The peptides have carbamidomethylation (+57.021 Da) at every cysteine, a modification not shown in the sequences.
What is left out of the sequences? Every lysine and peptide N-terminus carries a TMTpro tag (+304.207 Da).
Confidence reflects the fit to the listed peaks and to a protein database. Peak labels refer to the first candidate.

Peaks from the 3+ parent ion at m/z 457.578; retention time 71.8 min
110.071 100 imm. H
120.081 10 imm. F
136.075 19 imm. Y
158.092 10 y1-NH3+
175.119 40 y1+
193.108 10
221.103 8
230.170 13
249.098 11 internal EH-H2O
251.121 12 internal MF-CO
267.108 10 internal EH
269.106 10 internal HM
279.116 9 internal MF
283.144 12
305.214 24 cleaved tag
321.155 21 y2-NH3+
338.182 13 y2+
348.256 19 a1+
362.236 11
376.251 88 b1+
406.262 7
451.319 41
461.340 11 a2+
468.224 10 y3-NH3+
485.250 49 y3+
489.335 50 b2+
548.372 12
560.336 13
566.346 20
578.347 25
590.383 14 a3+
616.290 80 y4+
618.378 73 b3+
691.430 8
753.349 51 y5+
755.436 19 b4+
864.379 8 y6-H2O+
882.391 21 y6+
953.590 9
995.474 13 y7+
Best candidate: AIEHMFYR
Confidence: firm
Monoisotopic mass: 1369.7137 Da; Intensity explained: 81%; Bonds covered: 7 of 7; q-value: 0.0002; Species: Mus musculus; Stretches of unproven order: none

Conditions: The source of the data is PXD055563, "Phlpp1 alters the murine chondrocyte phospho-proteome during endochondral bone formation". Species: Mus musculus. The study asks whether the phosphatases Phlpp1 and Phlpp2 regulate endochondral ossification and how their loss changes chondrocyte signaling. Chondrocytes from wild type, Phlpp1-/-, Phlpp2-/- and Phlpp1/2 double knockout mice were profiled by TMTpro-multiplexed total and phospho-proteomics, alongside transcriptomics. Conditions of this sample: material: chondrocytes; extract: total protein (unenriched); fraction: 10. Digestion protease: trypsin. MS/MS acquired on Orbitrap Fusion Lumos.